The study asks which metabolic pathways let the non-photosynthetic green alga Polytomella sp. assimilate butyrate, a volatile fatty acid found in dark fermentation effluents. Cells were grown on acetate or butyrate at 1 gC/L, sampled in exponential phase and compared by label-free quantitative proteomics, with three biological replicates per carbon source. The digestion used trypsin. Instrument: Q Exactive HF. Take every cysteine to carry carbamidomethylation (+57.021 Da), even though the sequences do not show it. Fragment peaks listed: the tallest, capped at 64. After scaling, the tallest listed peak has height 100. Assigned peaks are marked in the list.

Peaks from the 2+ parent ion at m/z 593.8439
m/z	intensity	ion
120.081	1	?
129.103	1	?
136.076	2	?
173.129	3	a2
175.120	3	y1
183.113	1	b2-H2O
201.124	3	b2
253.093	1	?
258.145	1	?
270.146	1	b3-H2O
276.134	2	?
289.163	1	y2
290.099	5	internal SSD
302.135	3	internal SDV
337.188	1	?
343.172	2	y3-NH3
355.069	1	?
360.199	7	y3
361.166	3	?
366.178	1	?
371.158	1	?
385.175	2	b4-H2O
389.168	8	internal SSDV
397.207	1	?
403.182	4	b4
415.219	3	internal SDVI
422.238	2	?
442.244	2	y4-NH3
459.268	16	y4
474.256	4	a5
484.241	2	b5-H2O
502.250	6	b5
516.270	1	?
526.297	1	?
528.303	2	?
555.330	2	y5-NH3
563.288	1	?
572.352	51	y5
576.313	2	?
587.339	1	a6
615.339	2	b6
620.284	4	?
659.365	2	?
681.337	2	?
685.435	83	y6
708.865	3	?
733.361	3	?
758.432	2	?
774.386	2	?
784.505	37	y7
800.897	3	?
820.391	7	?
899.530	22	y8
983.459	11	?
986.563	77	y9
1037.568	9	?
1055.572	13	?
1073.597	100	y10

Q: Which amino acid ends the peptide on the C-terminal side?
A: It is arginine (R).

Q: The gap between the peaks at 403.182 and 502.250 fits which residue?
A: The spacing of 99.068 matches valine (V), whose residue mass is 99.068.

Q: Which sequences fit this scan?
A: ISSDVIIVANR, 0.99

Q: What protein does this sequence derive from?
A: 40S ribosomal protein S7 (PPAR00522_LOCUS22298, A0A7S0YU64, Polytomella parva), residues 87 to 97.

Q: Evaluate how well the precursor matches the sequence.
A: That is an error of +1.3 ppm, since the calculated m/z is 593.8431.